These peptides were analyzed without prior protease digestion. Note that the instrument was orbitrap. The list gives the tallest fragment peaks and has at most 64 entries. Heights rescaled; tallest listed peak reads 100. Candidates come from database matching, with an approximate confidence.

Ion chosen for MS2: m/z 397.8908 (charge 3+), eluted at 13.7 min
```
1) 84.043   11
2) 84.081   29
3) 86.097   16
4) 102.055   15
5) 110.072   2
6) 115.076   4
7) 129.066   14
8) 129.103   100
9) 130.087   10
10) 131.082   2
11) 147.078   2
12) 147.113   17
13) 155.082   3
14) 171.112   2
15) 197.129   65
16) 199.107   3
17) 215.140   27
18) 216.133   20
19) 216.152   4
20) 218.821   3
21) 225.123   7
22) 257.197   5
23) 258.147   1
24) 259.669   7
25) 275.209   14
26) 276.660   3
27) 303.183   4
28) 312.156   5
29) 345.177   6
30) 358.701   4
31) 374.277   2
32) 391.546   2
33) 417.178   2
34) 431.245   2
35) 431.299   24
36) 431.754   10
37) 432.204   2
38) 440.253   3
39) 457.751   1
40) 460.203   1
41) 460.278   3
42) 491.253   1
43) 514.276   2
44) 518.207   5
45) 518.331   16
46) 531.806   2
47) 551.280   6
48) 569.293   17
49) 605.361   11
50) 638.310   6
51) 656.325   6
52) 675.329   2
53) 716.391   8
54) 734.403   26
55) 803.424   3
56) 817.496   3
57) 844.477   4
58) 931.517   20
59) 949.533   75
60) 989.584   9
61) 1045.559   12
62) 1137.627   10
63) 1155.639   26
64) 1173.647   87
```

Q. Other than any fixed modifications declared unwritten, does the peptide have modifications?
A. No modification to report.

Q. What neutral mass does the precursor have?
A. From (m/z − 1.00728) × 3 we get 1190.651 Da.

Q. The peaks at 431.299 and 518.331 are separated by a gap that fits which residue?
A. Spacing 87.032 -> serine (S), residue mass 87.032.

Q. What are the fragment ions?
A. 147.113 y(1) +K, 275.209 y(2) +K, 374.277 y(3) +V, 431.299 y(4) +G, 216.152 y(4) 2+, 518.331 y(5) +S, 259.669 y(5) 2+, 605.361 y(6) +S, 303.183 y(6) 2+, 734.403 y(7) +E, 431.754 y(8) 2+ +K, 949.533 y(9) +S, 531.806 y(10) 2+ +I, 1045.559 b(10), 129.103 y(1)-H2O, 130.087 y(1)-NH3, 257.197 y(2)-H2O, 716.391 y(7)-H2O, 358.701 y(7)-H2O 2+, 931.517 y(9)-H2O, 225.123 b(2)-H2O, 312.156 b(3)-H2O, 440.253 b(4)-H2O, 569.293 b(5)-H2O, 656.325 b(6)-H2O, 514.276 b(10)-H2O 2+, 102.055 a(1), 215.140 a(2), 216.133 int(SK), 258.147 int(KE), 345.177 int(SKE), 84.043 imm(E-H2O), 84.081 imm(K-NH3), 86.097 imm(L/I)

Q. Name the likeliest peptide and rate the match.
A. EISKESSGVKK - almost certain

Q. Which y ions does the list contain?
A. y1, y2, y3, y4, y5, y6, y7, y8, y9 and y10.